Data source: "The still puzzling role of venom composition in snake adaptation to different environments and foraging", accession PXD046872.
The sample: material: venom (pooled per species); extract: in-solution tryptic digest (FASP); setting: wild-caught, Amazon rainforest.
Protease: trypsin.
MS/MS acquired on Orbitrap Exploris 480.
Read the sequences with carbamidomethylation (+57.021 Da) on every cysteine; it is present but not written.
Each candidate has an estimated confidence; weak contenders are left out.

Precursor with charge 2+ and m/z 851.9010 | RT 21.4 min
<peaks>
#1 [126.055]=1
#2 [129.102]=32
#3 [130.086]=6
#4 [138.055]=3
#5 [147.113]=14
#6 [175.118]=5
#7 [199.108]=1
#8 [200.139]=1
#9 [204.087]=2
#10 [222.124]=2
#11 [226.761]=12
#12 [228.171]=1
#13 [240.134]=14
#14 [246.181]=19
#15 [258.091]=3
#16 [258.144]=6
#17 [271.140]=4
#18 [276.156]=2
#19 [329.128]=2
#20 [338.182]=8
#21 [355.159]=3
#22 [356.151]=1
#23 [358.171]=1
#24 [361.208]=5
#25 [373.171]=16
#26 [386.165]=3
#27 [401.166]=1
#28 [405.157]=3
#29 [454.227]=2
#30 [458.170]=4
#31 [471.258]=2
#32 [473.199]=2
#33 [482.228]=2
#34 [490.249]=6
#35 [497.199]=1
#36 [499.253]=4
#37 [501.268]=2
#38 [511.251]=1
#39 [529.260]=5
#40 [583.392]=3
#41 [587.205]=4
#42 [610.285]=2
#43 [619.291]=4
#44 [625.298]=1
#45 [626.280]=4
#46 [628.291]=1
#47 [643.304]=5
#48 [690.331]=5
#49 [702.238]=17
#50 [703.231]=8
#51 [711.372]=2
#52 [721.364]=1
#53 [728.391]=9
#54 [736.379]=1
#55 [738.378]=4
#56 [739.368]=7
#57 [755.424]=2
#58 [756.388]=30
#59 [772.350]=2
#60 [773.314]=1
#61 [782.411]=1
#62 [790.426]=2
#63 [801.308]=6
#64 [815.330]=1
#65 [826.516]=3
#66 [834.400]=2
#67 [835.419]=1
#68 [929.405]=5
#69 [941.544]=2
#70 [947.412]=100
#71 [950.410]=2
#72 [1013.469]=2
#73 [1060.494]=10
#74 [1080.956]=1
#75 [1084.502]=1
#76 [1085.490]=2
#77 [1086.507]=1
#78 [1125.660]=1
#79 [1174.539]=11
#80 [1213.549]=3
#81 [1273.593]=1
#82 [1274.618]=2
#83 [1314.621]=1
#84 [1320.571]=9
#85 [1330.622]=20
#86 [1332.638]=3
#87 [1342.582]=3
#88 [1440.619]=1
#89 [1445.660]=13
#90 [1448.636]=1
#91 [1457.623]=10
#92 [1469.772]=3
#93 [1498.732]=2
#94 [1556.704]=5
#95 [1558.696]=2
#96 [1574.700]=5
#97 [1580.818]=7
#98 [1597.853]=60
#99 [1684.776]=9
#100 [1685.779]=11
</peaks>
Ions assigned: 147.113 = y1 +K, 246.181 = y2 +V, 361.208 = y3 +D, 490.249 = y4 +E, 619.291 = y5 +E, 690.331 = y6 +A, 947.412 = y8 +PC, 1060.494 = y9 +I, 1174.539 = y10 +N, 1330.622 = y12 +GV, 1445.660 = y13 +N[Deamidated], 1574.700 = y14 +E, 258.144 = b2 +KE, 373.171 = b3 +N[Deamidated], 529.260 = b5 +GV, 643.304 = b6 +N, 756.388 = b7 +I, 1013.469 = b9 +PC, 1084.502 = b10 +A, 1213.549 = b11 +E, 1342.582 = b12 +E, 1457.623 = b13 +D, 129.102 = y1-H2O, 130.086 = y1-NH3, 228.171 = y2-H2O, 929.405 = y8-H2O, 240.134 = b2-H2O, 355.159 = b3-H2O, 511.251 = b5-H2O, 625.298 = b6-H2O, 626.280 = b6-NH3, 738.378 = b7-H2O, 739.368 = b7-NH3, 501.268 = a5, 728.391 = a7, 258.091 = int(PC), 271.140 = int(GVN), 329.128 = int(PCA), 386.165 = int(N[Deamidated]GVN), 401.166 = int(EN[Deamidated]GV), 458.170 = int(PCAE), 702.238 = int(PCAEED)
Candidates:
* KEN[Deamidated]GVNIPCAEEDVK | 99%
Modifications: deamidation on N3
Chemical formula: C70H115N19O28S
Precursor mass error: -0.3 ppm
Intensity explained: 64%
Cleavages seen: 12 of 14
Residues the ladder does not order: G4-V5, P8-C9